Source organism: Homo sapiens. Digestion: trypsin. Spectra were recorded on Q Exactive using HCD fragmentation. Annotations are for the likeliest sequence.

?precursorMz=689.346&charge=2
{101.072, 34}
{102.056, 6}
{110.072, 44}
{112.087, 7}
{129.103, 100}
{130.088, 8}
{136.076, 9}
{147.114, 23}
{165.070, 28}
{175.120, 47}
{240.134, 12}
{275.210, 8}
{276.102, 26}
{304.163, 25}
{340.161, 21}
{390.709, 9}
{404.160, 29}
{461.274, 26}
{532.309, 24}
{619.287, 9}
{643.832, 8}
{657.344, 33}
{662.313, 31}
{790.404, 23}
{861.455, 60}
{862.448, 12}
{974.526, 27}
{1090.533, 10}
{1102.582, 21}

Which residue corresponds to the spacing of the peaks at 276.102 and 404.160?
That is a gap of 128.058, so it matches glutamine (Q) (residue mass 128.059).

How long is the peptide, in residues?
Its length is 11 residues.

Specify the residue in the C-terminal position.
Arginine, R.

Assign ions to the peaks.
101.072 (Q immonium); 102.056 (E immonium); 112.087 (R-NH3 immonium); 175.120 (y(1)); 276.102 (b(2)); 304.163 (y(2)); 340.161 (b(3)-CH4SO); 404.160 (b(3)); 657.344 (p-CH4SO 2+); 662.313 (y(5)); 790.404 (y(6)); 861.455 (y(7)); 974.526 (y(8)); 1102.582 (y(9))

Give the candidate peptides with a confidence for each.
M[Oxidation]QQLAKTQEER
Probability: 0.99

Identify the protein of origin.
Heat shock protein 75 kDa, mitochondrial (TRAP1, Q12931), residues 624 to 634.

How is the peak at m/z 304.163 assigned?
The peak at m/z 304.163 is the ion y(2), which here means the last 2 residues (ER), charge 1+.

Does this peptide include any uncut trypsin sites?
The peptide has 1, after K6.

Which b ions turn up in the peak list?
b2 and b3.